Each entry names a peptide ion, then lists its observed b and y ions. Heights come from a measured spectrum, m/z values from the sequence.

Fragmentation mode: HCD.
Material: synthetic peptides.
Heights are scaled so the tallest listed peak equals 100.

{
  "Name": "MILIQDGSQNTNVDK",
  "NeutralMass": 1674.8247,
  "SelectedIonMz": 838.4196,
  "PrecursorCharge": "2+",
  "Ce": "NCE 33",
  "peaks": [[245.132, 100.0, "b2"], [358.216, 59.9, "b3"], [1077.481, 38.2, "y10"], [962.454, 31.6, "y9"], [1205.539, 30.3, "y11"], [1318.623, 20.7, "y12"], [262.140, 14.3, "y2"], [690.342, 12.5, "y6"], [1431.707, 10.5, "y13"], [475.251, 10.5, "y4"], [576.299, 10.5, "y5"], [905.432, 7.9, "y8"], [818.400, 5.8, "y7"], [361.208, 5.3, "y3"], [147.113, 4.8, "y1"], [471.300, 3.9, "b4"], [603.273, 2.3, "y11 2+"], [1414.699, 1.9, "b13"]]
}

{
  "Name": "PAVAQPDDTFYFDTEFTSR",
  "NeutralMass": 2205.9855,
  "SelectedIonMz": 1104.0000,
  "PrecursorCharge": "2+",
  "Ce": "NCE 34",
  "peaks": [[169.097, 100.0, "b2"], [1740.739, 98.3, "y14"], [268.166, 78.7, "b3"], [740.357, 47.3, "y6"], [339.203, 43.9, "b4"], [1413.632, 32.1, "y11"], [175.119, 31.0, "y1"], [1165.516, 20.5, "y9"], [1528.659, 19.8, "y12"], [1002.453, 18.8, "y8"], [1312.584, 17.6, "y10"], [467.261, 14.0, "b5"], [510.267, 11.8, "y4"], [1939.834, 10.1, "y16"], [855.384, 8.8, "y7"], [262.151, 5.0, "y2"], [639.310, 3.7, "y5"]]
}

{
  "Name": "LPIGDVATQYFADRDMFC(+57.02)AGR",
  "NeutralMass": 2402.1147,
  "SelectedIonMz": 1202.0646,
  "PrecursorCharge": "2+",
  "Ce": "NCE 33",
  "peaks": [[954.430, 100.0, "y16 2+"], [741.317, 76.3, "y6"], [175.119, 70.3, "y1"], [211.144, 53.0, "b2"], [856.344, 34.4, "y7"], [1662.812, 27.2, "b15"], [1012.445, 26.6, "y8"], [496.277, 19.5, "b5"], [754.824, 16.4, "y12 2+"], [1145.523, 13.7, "y20 2+"], [610.277, 13.3, "y5"], [904.896, 12.4, "y15 2+"], [303.178, 11.1, "y3"]]
}

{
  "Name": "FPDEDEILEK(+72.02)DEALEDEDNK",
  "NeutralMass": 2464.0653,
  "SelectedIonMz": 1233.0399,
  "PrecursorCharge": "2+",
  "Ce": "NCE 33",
  "peaks": [[261.156, 100.0, "y2"], [733.268, 90.3, "b6"], [620.252, 82.5, "y5"], [749.295, 75.9, "y6"], [862.379, 72.7, "y7"], [1177.485, 69.7, "y10"], [505.225, 63.5, "y4"], [604.225, 61.7, "b5"], [1619.728, 55.4, "y13"], [1062.459, 54.4, "y9"], [933.416, 51.1, "y8"], [360.155, 46.4, "b3"], [846.352, 45.7, "b7"], [1506.644, 43.9, "y12"], [376.183, 40.6, "y3"], [1377.602, 37.6, "y11"], [489.198, 32.7, "b4"], [147.113, 23.6, "y1"], [245.128, 20.2, "b2"], [1732.812, 18.5, "y14"], [1088.478, 17.0, "b9"]]
}

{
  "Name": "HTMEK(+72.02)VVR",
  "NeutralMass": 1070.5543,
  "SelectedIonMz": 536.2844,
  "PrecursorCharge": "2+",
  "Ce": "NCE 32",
  "peaks": [[934.503, 100.0, "y7"], [833.455, 86.2, "y6"], [239.114, 66.1, "b2"], [175.119, 29.7, "y1"], [702.414, 19.8, "y5"], [573.372, 14.6, "y4"], [373.256, 6.1, "y3"], [798.381, 5.9, "b6"], [274.187, 4.8, "y2"], [699.313, 4.2, "b5"], [499.197, 4.1, "b4"], [350.160, 3.0, "b5 2+"], [897.450, 1.6, "b7"], [370.154, 1.5, "b3"], [467.755, 1.4, "y7 2+"], [399.694, 0.6, "b6 2+"], [351.711, 0.3, "y5 2+"], [417.231, 0.2, "y6 2+"]]
}

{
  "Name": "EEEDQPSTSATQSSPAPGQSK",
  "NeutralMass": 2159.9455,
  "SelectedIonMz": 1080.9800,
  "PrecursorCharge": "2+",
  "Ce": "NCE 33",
  "peaks": [[516.278, 100.0, "y5"], [684.367, 45.5, "y7"], [1530.740, 31.2, "y16"], [858.432, 19.6, "y9"], [771.400, 16.1, "y8"], [1087.538, 15.8, "y11"], [259.092, 14.1, "b2"], [1245.607, 11.6, "y13"], [234.145, 9.3, "y2"], [1158.575, 8.7, "y12"], [419.225, 8.5, "y4"], [631.221, 8.2, "b5"], [587.315, 7.3, "y6"], [147.113, 5.8, "y1"], [362.203, 5.7, "y3"], [986.490, 5.2, "y10"], [388.135, 5.1, "b3"], [765.873, 5.1, "y16 2+"], [1346.655, 4.3, "y14"], [1433.687, 3.9, "y15"], [503.162, 3.7, "b4"]]
}

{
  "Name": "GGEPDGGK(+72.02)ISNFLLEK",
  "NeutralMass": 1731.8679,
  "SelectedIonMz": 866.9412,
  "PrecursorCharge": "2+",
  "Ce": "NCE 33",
  "peaks": [[745.398, 100.0, "y13 2+"], [850.467, 92.1, "y7"], [963.551, 67.9, "y8"], [147.113, 64.7, "y1"], [1277.710, 49.1, "y11"], [1392.737, 41.0, "y12"], [1220.688, 39.5, "y10"], [276.155, 37.0, "y2"], [389.239, 35.2, "y3"], [244.093, 26.9, "b3"], [1489.790, 23.5, "y13"], [502.324, 22.7, "y4"], [1163.667, 22.3, "y9"], [763.435, 19.3, "y6"], [341.146, 15.3, "b4"], [883.416, 14.7, "b9"], [672.825, 13.8, "b13 2+"], [570.215, 13.2, "b7"], [115.050, 12.7, "b2"]]
}

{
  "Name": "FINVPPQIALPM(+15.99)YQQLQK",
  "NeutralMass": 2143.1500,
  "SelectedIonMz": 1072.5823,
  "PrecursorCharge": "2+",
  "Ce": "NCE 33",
  "peaks": [[375.203, 100.0, "b3"], [835.950, 44.1, "y14 2+"], [1051.524, 38.4, "y8"], [261.160, 33.9, "b2"], [1670.893, 23.8, "y14"], [474.271, 9.4, "b4"], [1164.608, 8.8, "y9"], [147.113, 8.0, "y1"], [388.255, 7.1, "y3"], [275.171, 6.8, "y2"], [807.436, 5.6, "y6"], [516.314, 5.3, "y4"], [1573.841, 4.7, "y13"], [1235.645, 4.6, "y10"]]
}

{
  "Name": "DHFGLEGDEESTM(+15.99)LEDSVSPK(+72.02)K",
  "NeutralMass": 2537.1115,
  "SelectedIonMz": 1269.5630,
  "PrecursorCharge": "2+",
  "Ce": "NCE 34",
  "peaks": [[444.282, 100.0, "y3"], [253.093, 89.5, "b2"], [400.162, 38.6, "b3"], [457.183, 33.3, "b4"], [531.314, 31.0, "y4"], [347.229, 22.8, "y2"], [570.267, 19.1, "b5"], [699.310, 18.2, "b6"], [717.414, 14.0, "y6"], [832.441, 12.6, "y7"]]
}

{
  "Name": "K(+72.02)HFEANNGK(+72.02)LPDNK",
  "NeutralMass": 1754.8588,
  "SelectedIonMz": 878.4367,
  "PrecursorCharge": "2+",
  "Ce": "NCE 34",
  "peaks": [[473.235, 100.0, "y4"], [338.182, 99.4, "b2"], [261.156, 37.9, "y2"], [1170.554, 28.7, "b9"], [1283.638, 26.8, "b10"], [485.251, 25.8, "b3"], [586.320, 21.1, "y5"], [1418.691, 19.3, "y12"], [970.438, 16.6, "b8"], [614.293, 13.5, "b4"], [1142.580, 12.2, "y10"], [685.330, 11.5, "b5"], [778.379, 10.4, "y13 2+"], [1271.623, 10.1, "y11"], [843.457, 9.4, "y7"], [376.183, 8.5, "y3"], [913.416, 8.2, "b7"], [147.113, 8.1, "y1"], [799.373, 6.9, "b6"], [1071.543, 6.6, "y9"], [957.500, 5.4, "y8"], [457.212, 3.4, "b7 2+"], [1495.718, 3.2, "b12"], [786.436, 2.3, "y6"]]
}

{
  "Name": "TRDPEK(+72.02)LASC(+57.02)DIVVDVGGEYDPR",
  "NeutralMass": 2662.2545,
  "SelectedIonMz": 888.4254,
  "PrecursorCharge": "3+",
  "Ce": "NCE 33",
  "peaks": [[272.172, 100.0, "y2"], [793.348, 25.5, "y7"], [1106.511, 19.8, "y10"], [912.479, 18.9, "b7"], [983.516, 18.1, "b8"], [1007.443, 18.0, "y9"], [892.416, 13.4, "y8"], [799.394, 11.4, "b6"], [1205.580, 9.7, "y11"], [175.119, 9.1, "y1"], [736.326, 7.6, "y6"], [1070.548, 6.3, "b9"], [456.743, 4.2, "b7 2+"], [492.261, 4.1, "b8 2+"], [599.278, 3.5, "b5"], [373.183, 3.5, "b3"], [828.917, 3.3, "b14 2+"], [550.262, 2.7, "y4"], [400.201, 2.5, "b6 2+"], [535.777, 2.2, "b9 2+"], [258.156, 2.0, "b2"], [1458.689, 1.2, "b12"]]
}

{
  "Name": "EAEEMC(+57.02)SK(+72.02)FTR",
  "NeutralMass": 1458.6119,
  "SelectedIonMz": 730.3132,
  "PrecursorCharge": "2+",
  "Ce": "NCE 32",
  "peaks": [[175.119, 100.0, "y1"], [710.383, 27.6, "y5"], [423.235, 16.3, "y3"], [330.130, 11.8, "b3"], [201.087, 10.2, "b2"], [623.351, 8.4, "y4"], [276.167, 7.1, "y2"], [459.172, 5.8, "b4"], [501.231, 1.4, "y7 2+"], [592.734, 1.1, "b9 2+"], [1001.454, 0.5, "y7"]]
}

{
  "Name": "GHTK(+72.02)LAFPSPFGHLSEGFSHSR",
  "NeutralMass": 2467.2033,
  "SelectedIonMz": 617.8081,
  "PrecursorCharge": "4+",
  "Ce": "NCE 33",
  "peaks": [[729.350, 100.0, "y13 2+"], [680.373, 72.9, "b6"], [906.406, 64.9, "y8"], [821.392, 62.1, "y15 2+"], [827.441, 38.4, "b7"], [1019.490, 37.2, "y9"], [772.866, 36.7, "y14 2+"], [609.336, 35.2, "b5"], [496.251, 31.5, "b4"], [175.119, 26.0, "y1"], [690.332, 25.3, "y6"], [607.289, 20.4, "y11 2+"], [195.088, 20.2, "b2"], [486.569, 19.2, "y13 3+"], [486.242, 18.6, "y4"], [680.823, 18.0, "y12 2+"], [1213.571, 17.3, "y11"], [819.374, 17.0, "y7"], [578.778, 15.1, "y10 2+"], [340.690, 12.5, "b6 2+"], [399.210, 9.0, "y3"], [1156.549, 9.0, "y10"], [305.171, 8.3, "b5 2+"], [296.135, 7.9, "b3"], [262.151, 5.9, "y2"], [547.930, 5.7, "y15 3+"], [1360.639, 5.6, "y12"], [894.926, 4.3, "y16 2+"], [510.249, 4.1, "y9 2+"], [633.310, 4.0, "y5"], [243.625, 3.8, "y4 2+"]]
}

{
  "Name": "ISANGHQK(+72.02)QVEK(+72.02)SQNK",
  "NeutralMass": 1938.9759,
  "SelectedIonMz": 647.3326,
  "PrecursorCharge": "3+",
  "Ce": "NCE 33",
  "peaks": [[913.953, 100.0, "y15 2+"], [805.405, 63.7, "y6"], [870.437, 57.8, "y14 2+"], [676.362, 54.1, "y5"], [201.123, 52.6, "b2"], [476.246, 48.8, "y4"], [904.473, 45.4, "y7"], [261.156, 41.4, "y2"], [776.392, 35.4, "b13 2+"], [1232.648, 28.7, "y9"], [147.113, 26.0, "y1"], [834.919, 24.8, "y13 2+"], [1032.532, 24.3, "y8"], [195.111, 22.5, "y3 2+"], [708.342, 21.1, "b7"], [749.386, 20.3, "y11 2+"], [777.897, 20.2, "y12 2+"], [1360.707, 14.7, "y10"], [454.733, 14.6, "b8 2+"], [1264.628, 13.4, "b11"], [908.458, 11.4, "b8"], [580.284, 9.4, "b6"], [389.214, 9.1, "y3"], [386.203, 6.5, "b4"], [131.081, 6.2, "y2 2+"]]
}